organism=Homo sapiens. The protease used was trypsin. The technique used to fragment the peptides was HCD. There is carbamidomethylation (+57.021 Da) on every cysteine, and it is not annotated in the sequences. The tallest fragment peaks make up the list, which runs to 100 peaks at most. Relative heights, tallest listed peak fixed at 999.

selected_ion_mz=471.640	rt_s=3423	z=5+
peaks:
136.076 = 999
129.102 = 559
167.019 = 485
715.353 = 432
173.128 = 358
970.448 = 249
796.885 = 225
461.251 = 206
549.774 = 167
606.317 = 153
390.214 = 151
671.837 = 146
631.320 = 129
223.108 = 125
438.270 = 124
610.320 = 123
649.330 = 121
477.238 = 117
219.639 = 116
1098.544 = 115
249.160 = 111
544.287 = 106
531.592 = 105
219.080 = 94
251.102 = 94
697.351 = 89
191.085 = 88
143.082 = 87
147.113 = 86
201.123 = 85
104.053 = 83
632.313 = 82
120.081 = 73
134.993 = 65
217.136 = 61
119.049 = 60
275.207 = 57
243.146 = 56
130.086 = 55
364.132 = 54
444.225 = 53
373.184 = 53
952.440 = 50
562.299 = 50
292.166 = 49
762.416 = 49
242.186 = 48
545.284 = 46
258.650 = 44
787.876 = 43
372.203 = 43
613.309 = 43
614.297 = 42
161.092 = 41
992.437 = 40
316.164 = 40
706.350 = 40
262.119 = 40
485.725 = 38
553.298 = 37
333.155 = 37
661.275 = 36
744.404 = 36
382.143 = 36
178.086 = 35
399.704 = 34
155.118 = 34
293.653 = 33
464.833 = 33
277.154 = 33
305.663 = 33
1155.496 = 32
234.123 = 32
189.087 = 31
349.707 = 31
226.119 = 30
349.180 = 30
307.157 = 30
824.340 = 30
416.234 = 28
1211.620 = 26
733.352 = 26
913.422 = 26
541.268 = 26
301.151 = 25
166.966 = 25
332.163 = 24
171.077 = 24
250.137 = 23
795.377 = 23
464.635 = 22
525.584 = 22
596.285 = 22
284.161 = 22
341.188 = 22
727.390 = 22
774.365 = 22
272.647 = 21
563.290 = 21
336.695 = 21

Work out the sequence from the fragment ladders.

From precursor m/z 471.640 and charge 5+, the neutral mass comes to 2353.164 Da.

Series: y; read from: C-terminus; start: water plus a proton (19.018):
y1 147.113: +128.095 = K
y2 275.207: +128.094 = K
y3 438.270: +163.063 = Y
y4 553.298: +115.028 = D
y5 610.320: +57.022 = G
y6 697.351: +87.031 = S
y8 913.422: +216.071 = a gap, perhaps D + T, or E + S
y9 970.448: +57.026 = G
y10 1098.544: +128.096 = K
y11 1211.620: +113.076 = L/I
Step from the last y ion to MH+: 1142.55 = unidentified residues

Reading the b ions from the N-terminus, with a proton (1.007) as the start:
b2 243.146: +242.139 = a gap, perhaps E + L/I, or K + N
b3 390.214: +147.068 = F
b4 461.251: +71.037 = A
b5 562.299: +101.048 = T
b6 649.330: +87.031 = S
b7 762.416: +113.086 = L/I

From b 762.416, y 1211.620 and the neutral mass: 381.14 = unidentified residues

Together the steps give {242.139}FATSL{381.14}LKG{216.071}SGDYKK, with each open stretch written as its mass. Leu and Ile weigh the same, so both are written L.

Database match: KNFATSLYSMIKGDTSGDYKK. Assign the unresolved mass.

KN weighs 242.138, for the gap of 242.139.
YSM weighs 381.136, for the gap of 381.14.
DT weighs 216.075, for the gap of 216.071.
Whole peptide: calculated 2353.162 Da, measured 2353.164.

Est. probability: 99%
Fragment annotation: 104.053 -> Imm-M; 120.081 -> Imm-F; 129.102 -> y1-18; 130.086 -> y1-17; 136.076 -> Imm-Y; 147.113 -> y1; 161.092 -> internal TS-28; 171.077 -> internal TS-18; 173.128 -> internal SL-28; 189.087 -> internal TS; 191.085 -> internal SM-28; 201.123 -> internal SL; 219.080 -> internal SM; 219.639 -> y3^2; 223.108 -> internal YS-28; 226.119 -> b2-17; 234.123 -> internal NF-28; 242.186 -> internal IK; 243.146 -> b2; 251.102 -> internal YS; 262.119 -> internal NF; 272.647 -> b5-18^2; 275.207 -> y2; 277.154 -> y4^2; 292.166 -> internal YK; 301.151 -> internal KGD; 305.663 -> y5^2; 316.164 -> b6-18^2; 332.163 -> internal SMI; 333.155 -> internal NFA; 349.180 -> y6^2; 364.132 -> internal YSM-18; 372.203 -> b3-18; 373.184 -> b3-17; 382.143 -> internal YSM; 390.214 -> b3; 399.704 -> y7^2; 438.270 -> y3; 444.225 -> b4-17; 461.251 -> b4; 477.238 -> y13^3; 485.725 -> y9^2; 531.592 -> y14^3; 544.287 -> b5-18; 549.774 -> y10^2; 553.298 -> y4; 562.299 -> b5; 606.317 -> y11^2; 610.320 -> y5; 631.320 -> b6-18; 649.330 -> b6; 671.837 -> y12^2; 697.351 -> y6; 706.350 -> y13-18^2; 715.353 -> y13^2; 744.404 -> b7-18; 762.416 -> b7; 787.876 -> y14-18^2; 796.885 -> y14^2; 913.422 -> y8; 952.440 -> y9-18; 970.448 -> y9; 1098.544 -> y10; 1211.620 -> y11